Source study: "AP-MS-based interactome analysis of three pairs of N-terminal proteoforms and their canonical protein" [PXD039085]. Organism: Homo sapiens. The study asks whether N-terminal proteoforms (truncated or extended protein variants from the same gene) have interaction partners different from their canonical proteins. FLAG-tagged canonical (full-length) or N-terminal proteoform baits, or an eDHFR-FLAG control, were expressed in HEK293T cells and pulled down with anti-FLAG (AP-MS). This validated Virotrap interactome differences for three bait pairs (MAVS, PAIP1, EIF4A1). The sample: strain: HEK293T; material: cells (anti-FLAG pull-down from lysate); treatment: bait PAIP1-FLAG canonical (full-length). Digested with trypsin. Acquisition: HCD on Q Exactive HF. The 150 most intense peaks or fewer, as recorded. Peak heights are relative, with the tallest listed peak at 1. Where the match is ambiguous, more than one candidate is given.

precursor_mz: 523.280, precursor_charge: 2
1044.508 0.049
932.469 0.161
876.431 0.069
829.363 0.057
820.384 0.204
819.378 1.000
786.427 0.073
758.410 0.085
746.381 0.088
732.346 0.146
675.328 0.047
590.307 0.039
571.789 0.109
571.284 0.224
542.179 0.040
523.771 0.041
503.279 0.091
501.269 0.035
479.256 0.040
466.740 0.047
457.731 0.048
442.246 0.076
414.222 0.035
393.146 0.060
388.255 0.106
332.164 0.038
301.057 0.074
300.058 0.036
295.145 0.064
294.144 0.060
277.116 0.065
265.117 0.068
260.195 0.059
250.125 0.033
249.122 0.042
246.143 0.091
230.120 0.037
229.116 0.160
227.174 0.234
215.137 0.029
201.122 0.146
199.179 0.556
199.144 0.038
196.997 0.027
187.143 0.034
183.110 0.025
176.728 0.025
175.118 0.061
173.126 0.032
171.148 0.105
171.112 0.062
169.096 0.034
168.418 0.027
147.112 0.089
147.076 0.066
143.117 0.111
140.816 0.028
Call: LLSGGDDGALK (99%)
Chemical formula: C44H76N12O17
Monoisotopic mass: 1044.5451 Da
Bonds covered: 8 of 10
Source protein: Glutamate-rich WD repeat-containing protein 1 (GRWD1, Q9BQ67)
Protein positions: 323-333
Observed mass: 1044.545 Da
Residues the ladder does not order: G5-D6, G8-A9
Marked peaks: [(147.11, "y1"), (173.13, "internal-LS-CO"), (183.11, "internal-LS-H2O"), (199.18, "a2"), (201.12, "internal-LS"), (227.17, "b2"), (260.20, "y2"), (388.26, "y4"), (457.73, "y10-H2O++"), (466.74, "y10++"), (503.28, "y5"), (675.33, "y7"), (732.35, "y8"), (819.38, "y9"), (820.38, "y9 M+1"), (932.47, "y10")]